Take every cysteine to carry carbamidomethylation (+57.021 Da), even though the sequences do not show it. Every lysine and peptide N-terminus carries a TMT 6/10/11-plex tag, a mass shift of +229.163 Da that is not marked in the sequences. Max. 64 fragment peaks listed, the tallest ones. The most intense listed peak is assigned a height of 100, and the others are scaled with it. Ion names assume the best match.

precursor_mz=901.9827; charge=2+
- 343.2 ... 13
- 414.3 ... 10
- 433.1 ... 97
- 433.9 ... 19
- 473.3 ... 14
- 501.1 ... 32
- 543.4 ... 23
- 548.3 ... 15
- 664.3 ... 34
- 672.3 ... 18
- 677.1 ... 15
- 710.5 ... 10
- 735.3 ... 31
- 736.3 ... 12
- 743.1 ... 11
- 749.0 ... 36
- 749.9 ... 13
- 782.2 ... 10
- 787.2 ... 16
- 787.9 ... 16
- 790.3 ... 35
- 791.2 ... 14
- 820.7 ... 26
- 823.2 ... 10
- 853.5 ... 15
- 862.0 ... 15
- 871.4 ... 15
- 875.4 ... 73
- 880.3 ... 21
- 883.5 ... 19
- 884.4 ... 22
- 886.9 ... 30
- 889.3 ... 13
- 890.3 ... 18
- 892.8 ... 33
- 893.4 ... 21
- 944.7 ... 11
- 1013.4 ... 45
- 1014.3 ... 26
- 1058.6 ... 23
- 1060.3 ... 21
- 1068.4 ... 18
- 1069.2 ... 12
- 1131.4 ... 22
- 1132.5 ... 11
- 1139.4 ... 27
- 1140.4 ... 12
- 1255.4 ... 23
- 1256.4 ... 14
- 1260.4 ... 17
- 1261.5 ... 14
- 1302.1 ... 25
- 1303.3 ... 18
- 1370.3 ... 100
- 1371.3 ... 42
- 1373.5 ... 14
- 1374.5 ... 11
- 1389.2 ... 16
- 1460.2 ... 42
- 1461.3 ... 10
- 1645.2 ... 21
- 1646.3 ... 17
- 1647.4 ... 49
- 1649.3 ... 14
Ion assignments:
433.1: y2 +GK
548.3: y3 +D
677.1: y4 +E
790.3: y5 +I
1068.4: y7 +YD
1139.4: y8 +A
1373.5: y10 +AY
1460.2: y11 +S
343.2: b1 +L
501.1: b3 +SA
664.3: b4 +Y
735.3: b5 +A
1013.4: b7 +YD
1255.4: b9 +IE
1370.3: b10 +D
880.3: b6-H2O
473.3: a3
892.8: prec-H2O++
433.9: y2 13C
736.3: b5 13C
791.2: y5 13C
1014.3: b7 13C
1069.2: y7 13C
1140.4: y8 13C
1256.4: b9 13C
1371.3: b10 13C
1374.5: y10 13C
1461.3: y11 13C
Interpretation: LSAYAYDIEDGK (prob. 0.99)
Mods: only the fixed ones
Molecular formula: C76[13C]8H129N15[15N]2O26
Calculated monoisotopic mass: 1801.9504 Da
Matched intensity: 52%
Bonds covered: 9 of 11
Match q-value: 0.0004
Residues whose order the peaks leave open: Y6-D7, G11-K12

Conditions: The study covers Homo sapiens and Mus musculus. The study asks how loss or mutation of the proteasome shuttle UBQLN2, linked to familial ALS/FTD, changes the proteome of mouse neural tissue. This dataset is one TMT10-plex of hippocampus from Ubqln2 knockout and wild-type littermate male mice. It was split into 12 high-pH reversed-phase fractions, each analysed by SPS-MS3. Recorded for this sample: material: hippocampus; tmt channels: Ubqln2 knockout and wild type littermates mixed; method: TMT10-plex SPS-MS3, Orbitrap Fusion; fraction: 5. Enzyme used for proteolysis: trypsin. Fragmentation mode: CID. Low-resolution MS/MS; allow 0.5 m/z on fragment masses.